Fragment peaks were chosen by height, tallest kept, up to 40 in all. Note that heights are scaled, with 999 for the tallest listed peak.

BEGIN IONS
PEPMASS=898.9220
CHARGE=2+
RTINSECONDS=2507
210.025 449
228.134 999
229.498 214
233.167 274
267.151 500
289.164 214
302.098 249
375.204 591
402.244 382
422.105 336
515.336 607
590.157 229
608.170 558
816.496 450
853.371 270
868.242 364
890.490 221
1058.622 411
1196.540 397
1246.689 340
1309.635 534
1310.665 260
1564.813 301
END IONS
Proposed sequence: C(+39.99)YDEGMELSTIIINR, uncertain, 40%; something else, uncertain, 60%
Identified fragments:
- int IN, 228.134
- y2, 289.164
- int DEG, 302.098
- y3, 402.244
- b3, 422.105
- y4, 515.336
- b5-18, 590.157
- b5, 608.170
- y7, 816.496
- b7, 868.242
- y9, 1058.622
- y11, 1246.689

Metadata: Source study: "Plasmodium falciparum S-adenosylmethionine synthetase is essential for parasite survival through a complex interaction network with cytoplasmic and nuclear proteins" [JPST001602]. Sample details: organism: Plasmodium falciparum; strain: NF54; extract: streptavidin pull-down of biotinylated proteins; method: nanoLC-MS/MS Orbitrap Exploris 480 DDA positive mode. For digestion, trypsin was used. The experiment used HCD for fragmentation.